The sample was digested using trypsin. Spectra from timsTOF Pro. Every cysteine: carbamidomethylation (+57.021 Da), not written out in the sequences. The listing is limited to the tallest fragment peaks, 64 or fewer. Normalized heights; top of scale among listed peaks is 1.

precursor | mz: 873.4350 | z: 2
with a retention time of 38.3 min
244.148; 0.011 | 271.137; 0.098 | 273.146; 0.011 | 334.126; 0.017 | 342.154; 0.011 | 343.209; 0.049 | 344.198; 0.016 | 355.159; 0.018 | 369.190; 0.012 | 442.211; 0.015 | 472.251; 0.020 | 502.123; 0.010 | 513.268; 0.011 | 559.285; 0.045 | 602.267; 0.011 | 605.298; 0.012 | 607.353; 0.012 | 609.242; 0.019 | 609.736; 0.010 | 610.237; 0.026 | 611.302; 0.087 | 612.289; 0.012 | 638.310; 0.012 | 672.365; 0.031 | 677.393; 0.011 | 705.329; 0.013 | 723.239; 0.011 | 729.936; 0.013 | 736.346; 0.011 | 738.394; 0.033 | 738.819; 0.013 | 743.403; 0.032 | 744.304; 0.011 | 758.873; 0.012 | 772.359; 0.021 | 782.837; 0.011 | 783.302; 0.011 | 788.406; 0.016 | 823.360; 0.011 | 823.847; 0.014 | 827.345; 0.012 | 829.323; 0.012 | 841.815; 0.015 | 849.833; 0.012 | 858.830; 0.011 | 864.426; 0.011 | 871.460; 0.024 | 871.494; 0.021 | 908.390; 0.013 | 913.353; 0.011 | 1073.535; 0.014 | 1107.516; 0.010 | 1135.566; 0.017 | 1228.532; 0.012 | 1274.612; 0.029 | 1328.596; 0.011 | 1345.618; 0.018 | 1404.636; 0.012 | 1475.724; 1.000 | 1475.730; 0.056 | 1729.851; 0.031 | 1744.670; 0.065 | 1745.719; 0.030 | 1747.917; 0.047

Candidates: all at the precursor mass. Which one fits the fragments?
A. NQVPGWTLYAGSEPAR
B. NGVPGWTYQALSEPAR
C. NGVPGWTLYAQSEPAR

B.

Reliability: 99%
Peak labels:
- b3, 271.137
- y3, 343.209
- int. PGWT, 442.211
- y4, 472.251
- y5, 559.285
- y6, 672.365
- y7, 743.403
- parent-H2O++, 864.426
- y8, 871.460
- y10, 1135.566
- b12, 1274.612
- y13, 1475.730